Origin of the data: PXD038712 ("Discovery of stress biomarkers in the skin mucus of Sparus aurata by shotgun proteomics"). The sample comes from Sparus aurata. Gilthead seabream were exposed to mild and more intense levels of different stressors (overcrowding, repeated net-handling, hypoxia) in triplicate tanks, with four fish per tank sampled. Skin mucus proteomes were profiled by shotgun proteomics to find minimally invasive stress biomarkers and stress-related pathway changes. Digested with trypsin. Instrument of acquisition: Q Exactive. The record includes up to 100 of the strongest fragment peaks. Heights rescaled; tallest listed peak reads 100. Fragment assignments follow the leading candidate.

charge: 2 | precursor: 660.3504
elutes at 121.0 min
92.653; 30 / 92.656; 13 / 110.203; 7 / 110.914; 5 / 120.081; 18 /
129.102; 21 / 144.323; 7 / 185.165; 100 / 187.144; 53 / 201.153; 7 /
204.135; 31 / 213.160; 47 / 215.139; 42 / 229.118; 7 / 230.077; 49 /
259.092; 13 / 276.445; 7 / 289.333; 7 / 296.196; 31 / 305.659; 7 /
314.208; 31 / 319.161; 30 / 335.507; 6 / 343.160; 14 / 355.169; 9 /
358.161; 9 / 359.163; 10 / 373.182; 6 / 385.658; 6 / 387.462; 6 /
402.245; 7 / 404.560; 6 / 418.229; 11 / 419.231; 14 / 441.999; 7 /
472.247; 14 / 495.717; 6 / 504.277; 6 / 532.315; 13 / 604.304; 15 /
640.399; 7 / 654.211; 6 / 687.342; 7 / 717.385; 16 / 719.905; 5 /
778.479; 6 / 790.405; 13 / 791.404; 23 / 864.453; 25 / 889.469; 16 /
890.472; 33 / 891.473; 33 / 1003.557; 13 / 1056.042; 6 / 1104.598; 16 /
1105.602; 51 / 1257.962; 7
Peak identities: 402.245 = y3, 604.304 = y5, 717.385 = y6, 864.453 = y7, 230.077 = b2, 343.160 = b3, 120.081 = immonium F
Candidate: DNLLFLSDNLR
Probability: 90%
Mods: none
Calculated mass: 1318.6881 Da
Precursor error: -1.4 ppm
Share of listed intensity explained: 14%
Bond coverage: 6 of 10
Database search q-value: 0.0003
Protein match: GDP-L-fucose synthase (GFUS, A0A671UV42)
Location: 157-167
Protein's organism: Sparus aurata
Neutral mass: 1318.686 Da